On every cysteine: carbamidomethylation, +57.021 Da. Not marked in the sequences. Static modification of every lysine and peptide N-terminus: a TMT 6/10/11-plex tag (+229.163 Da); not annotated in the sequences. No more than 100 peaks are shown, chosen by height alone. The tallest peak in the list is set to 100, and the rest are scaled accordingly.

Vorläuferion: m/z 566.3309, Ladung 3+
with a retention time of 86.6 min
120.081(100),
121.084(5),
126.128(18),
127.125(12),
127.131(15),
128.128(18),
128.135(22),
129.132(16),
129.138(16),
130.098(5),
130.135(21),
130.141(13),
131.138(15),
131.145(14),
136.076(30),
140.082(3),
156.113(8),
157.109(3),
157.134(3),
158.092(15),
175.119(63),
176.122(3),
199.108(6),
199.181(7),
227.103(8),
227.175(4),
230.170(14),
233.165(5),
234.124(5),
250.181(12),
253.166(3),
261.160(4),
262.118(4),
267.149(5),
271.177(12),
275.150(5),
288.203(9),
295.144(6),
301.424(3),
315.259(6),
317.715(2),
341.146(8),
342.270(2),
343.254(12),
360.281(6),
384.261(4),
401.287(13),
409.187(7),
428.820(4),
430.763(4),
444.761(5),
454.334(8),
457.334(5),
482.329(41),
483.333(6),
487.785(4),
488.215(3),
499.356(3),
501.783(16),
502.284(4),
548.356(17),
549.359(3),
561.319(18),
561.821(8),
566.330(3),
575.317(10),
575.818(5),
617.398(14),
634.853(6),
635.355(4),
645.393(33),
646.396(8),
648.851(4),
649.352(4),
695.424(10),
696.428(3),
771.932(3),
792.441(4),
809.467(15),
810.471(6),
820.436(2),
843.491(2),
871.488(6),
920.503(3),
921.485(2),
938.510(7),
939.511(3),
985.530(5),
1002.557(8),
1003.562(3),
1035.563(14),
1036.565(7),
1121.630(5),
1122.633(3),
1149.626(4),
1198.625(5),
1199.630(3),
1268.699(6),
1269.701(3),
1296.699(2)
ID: IRYPENFFLLR (prob. 99%)
Modified residues: only the fixed ones | Elemental formula: C79[13C]4H126N19[15N]O18 | Calculated mass: 1695.9664 Da | Bonds covered: 10 of 10 | Organism: Mus musculus | Precursor neutral mass: 1695.971 Da
Assignments: 120.081 = Imm-F, 121.084 = Imm-F+i, 126.128 = reporter, 127.125 = reporter, 127.131 = reporter, 128.128 = reporter, 128.135 = reporter, 129.132 = reporter, 129.138 = reporter, 130.135 = reporter, 130.141 = reporter, 131.138 = reporter, 131.145 = reporter, 136.076 = Imm-Y, 157.109 = y1-18, 158.092 = y1-17, 175.119 = y1, 176.122 = y1+i, 199.108 = int PE-28, 199.181 = int LL-28, 227.103 = int PE, 227.175 = int LL, 230.170 = cleaved tag, 233.165 = int FL-28, 234.124 = int NF-28, 250.181 = b2^2, 261.160 = int FL, 262.118 = int NF, 267.149 = int FF-28, 271.177 = y2-17, 288.203 = y2, 295.144 = int FF, 315.259 = a1, 341.146 = int PEN, 343.254 = b1, 384.261 = y3-17, 401.287 = y3, 409.187 = int NFF, 444.761 = b5^2, 482.329 = b2-17, 483.333 = b2-17+i, 488.215 = int PENF, 499.356 = b2, 501.783 = b6^2, 502.284 = b6^2+i, 548.356 = y4, 549.359 = y4+i, 566.330 = precursor^3, 575.317 = b7^2, 575.818 = b7^2+i, 645.393 = b3-17, 646.396 = b3-17+i, 648.851 = b8^2, 649.352 = b8^2+i, 695.424 = y5, 696.428 = y5+i, 792.441 = y6-17, 809.467 = y6, 810.471 = y6+i, 871.488 = b5-17, 920.503 = y7-18, 921.485 = y7-17, 938.510 = y7, 939.511 = y7+i, 985.530 = b6-17, 1002.557 = b6, 1003.562 = b6+i, 1035.563 = y8, 1036.565 = y8+i, 1121.630 = a7, 1122.633 = a7+i, 1149.626 = b7, 1198.625 = y9, 1199.630 = y9+i, 1268.699 = a8, 1269.701 = a8+i, 1296.699 = b8

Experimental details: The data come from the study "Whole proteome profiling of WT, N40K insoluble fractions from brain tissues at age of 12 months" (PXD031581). Sample source (organism): Mus musculus. Experimental condition: run type: fraction series; material: hippocampus; time: 12 months of age; extract: RIPA-insoluble fraction (8 M urea, 2% SDS); tmt mix: wild type and N40K transgenic; fraction: 33. The digestion used trypsin. Fragment spectra were generated by HCD and measured on Q Exactive HF.